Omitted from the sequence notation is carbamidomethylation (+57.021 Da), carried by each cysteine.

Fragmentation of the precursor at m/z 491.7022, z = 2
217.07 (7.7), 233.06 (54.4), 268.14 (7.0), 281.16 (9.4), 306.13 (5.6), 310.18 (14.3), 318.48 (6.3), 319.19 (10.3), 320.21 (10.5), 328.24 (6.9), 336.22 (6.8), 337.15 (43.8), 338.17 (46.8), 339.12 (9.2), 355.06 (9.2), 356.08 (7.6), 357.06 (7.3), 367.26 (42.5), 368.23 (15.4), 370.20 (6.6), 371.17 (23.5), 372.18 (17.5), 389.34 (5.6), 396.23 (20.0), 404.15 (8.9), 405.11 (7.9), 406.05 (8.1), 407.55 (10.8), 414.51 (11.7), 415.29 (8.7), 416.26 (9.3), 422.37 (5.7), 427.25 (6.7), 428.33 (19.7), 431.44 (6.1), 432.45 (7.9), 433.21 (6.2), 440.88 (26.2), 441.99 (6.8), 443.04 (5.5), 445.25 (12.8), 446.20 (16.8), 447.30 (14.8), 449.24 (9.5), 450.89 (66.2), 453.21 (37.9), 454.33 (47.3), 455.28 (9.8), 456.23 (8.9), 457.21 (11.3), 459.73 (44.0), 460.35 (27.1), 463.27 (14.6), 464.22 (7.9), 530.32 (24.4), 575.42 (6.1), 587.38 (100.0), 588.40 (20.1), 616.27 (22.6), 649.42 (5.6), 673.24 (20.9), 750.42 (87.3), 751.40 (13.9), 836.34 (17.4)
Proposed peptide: [Formyl]-GM[Oxidation]YGYGYK
How sure: 90%
PTMs: formylation on the N-terminus and oxidation on M2
Monoisotopic mass: 981.3902 Da
Precursor error: -0.4 ppm
Cleavages seen: 7 of 7
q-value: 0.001
Taxon: Trypanosoma cruzi
Neutral mass: 981.390 Da
Ions assigned: 310.18: y2 | 367.26: y3 | 530.32: y4 | 587.38: y5 | 750.42: y6 | 449.24: y7(2+) | 233.06: b2 | 396.23: b3 | 453.21: b4 | 616.27: b5 | 673.24: b6 | 836.34: b7 | 588.40: y5 isotope | 751.40: y6 isotope

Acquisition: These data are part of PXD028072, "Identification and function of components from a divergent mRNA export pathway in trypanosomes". Biological source: Trypanosoma cruzi Dm28c. Recorded for this sample: strain: Dm28c; treatment: pull-down bait TceIF4AIII. Digest: trypsin. The experiment used LTQ Orbitrap XL ETD as its mass spectrometer. The fragment scans are low resolution (about ±0.5 m/z).